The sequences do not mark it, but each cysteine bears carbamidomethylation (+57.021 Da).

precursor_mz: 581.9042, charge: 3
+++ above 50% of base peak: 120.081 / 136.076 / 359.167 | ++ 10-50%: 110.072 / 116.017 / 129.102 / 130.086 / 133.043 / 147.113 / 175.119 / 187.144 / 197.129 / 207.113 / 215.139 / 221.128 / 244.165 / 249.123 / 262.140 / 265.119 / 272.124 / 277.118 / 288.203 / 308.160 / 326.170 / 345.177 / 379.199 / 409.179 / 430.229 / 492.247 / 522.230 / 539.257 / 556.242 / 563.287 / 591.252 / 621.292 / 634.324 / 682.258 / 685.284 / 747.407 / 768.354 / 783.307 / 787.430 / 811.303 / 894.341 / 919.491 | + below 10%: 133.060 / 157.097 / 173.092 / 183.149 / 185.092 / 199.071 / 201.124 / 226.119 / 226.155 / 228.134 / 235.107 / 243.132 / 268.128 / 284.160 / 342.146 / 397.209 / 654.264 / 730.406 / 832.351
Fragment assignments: 147.113 y1 +K, 262.140 y2 +D, 409.179 y3 +M[Oxidation], 556.242 y4 +F, 685.284 y5 +E, 832.351 y6 +F, 359.167 b3 +RSD, 522.230 b4 +Y, 682.258 b5 +C, 811.303 b6 +E, 129.102 y1-H2O, 130.086 y1-NH3, 345.177 y3-CH4SO, 492.247 y4-CH4SO, 768.354 y6-CH4SO, 894.341 b7-H2O, 654.264 a5, 783.307 a6, 120.081 Imm-F, 133.043 Imm-C(cam), 136.076 Imm-Y
Potential peptides:
* RSDYCETFEFM[Oxidation]DK | 99%
Mods: oxidation on M11
Error: -0.5 ppm
Cleavages seen: 10 of 12
Order not fixed by the main ion series: R1-D3

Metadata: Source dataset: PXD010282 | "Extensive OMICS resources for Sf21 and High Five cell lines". The study's record names Spodoptera frugiperda and Trichoplusia ni. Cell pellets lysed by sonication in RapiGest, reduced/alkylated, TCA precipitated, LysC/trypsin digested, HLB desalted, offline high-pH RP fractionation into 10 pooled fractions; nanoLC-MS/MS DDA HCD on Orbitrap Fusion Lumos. Proteins were digested with trypsin. Multiply charged fragments may be listed at their singly charged m/z, since the data were charge-deconvoluted.